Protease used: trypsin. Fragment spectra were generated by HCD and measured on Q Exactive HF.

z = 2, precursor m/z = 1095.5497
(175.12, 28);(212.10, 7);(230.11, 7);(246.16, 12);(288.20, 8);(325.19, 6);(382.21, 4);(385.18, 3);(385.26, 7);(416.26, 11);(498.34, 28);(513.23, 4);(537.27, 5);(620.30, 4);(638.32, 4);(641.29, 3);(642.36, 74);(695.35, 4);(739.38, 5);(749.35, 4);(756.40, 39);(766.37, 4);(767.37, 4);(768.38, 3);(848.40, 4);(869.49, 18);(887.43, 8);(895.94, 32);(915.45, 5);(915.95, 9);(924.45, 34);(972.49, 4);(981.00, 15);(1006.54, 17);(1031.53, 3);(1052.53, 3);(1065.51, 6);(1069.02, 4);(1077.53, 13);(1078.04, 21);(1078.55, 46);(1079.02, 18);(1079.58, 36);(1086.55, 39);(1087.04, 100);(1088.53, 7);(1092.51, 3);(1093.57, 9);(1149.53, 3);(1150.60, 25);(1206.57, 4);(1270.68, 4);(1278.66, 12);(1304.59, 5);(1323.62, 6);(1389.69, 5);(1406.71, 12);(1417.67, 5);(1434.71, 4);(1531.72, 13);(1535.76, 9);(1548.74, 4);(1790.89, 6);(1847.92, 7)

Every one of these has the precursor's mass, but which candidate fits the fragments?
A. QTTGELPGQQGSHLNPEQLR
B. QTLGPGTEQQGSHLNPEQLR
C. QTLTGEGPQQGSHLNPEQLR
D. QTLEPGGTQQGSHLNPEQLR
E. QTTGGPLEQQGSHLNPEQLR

Answer: B
In terms of matched b and y ions, the counts are 16 for A, 22 for B, 18 for C, 18 for D and 18 for E.

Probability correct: 99%
Fragment assignments: 175.12: y1; 288.20: y2; 416.26: y3; 642.36: y5; 756.40: y6; 869.49: y7; 1006.54: y8; 1093.57: y9; 1150.60: y10; 1278.66: y11; 1406.71: y12; 1535.76: y13; 768.38: y13^2+; 1790.89: y16; 895.94: y16^2+; 1847.92: y17; 924.45: y17^2+; 981.00: y18^2+; 1031.53: y19^2+; 230.11: b2; 1434.71: b14; 1548.74: b15; 739.38: y6-NH3; 1389.69: y12-NH3; 695.35: y12-NH3^2+; 887.43: y16-NH3^2+; 915.45: y17-H2O^2+; 915.95: y17-NH3^2+; 972.49: y18-NH3^2+; 212.10: b2-H2O; 325.19: b3-H2O; 382.21: b4-H2O; 537.27: b6-NH3; 638.32: b7-NH3; 766.37: b8-H2O; 1304.59: b13-NH3; 1417.67: b14-NH3; 1531.72: b15-NH3; 1086.55: precursor-H2O^2+; 1087.04: precursor-NH3^2+; 385.18: internal-PGTE; 513.23: internal-PGTEQ; 641.29: internal-PGTEQQ